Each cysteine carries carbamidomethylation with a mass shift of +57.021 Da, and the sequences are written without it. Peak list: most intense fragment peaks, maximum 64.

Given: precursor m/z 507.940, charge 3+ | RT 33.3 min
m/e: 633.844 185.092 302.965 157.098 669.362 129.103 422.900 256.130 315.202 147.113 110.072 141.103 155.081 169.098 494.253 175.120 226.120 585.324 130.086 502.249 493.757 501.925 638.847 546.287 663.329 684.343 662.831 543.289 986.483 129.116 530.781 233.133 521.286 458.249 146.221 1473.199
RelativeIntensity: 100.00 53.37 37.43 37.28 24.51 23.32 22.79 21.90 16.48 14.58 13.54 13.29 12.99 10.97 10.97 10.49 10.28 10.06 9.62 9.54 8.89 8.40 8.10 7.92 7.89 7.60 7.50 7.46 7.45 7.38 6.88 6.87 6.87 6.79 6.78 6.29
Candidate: SPAPGAPTRSPSTPAK
Confidence: 90%
Next best: none
Bond coverage: 5 of 15; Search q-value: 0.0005; Measured neutral mass: 1520.798 Da; Stretches of unproven order: S1-P2, P4-A6, P7-T13, P14-A15
Peak assignments:
633.84  y_13(2+)
185.09  b_2
157.10  a_2
669.36  y_14(2+)
129.10  y_1-H2O
422.90  y_13(3+)
256.13  b_3
315.20  y_3
147.11  y_1
141.10  internal PA-CO
155.08  internal PG
169.10  internal PA
226.12  internal APG
130.09  y_1-NH3
521.29  y_10(2+)

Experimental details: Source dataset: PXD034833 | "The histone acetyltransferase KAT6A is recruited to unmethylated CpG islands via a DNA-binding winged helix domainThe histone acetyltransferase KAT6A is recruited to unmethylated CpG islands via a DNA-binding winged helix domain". organism=Homo sapiens. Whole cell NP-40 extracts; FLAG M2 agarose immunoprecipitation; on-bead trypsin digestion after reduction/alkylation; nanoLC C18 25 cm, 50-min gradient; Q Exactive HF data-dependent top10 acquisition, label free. The sample: strain: HEK293; material: cells; extract: FLAG immunoprecipitation. The protease here was trypsin. Instrument used: Q Exactive HF. Fragmentation used: HCD.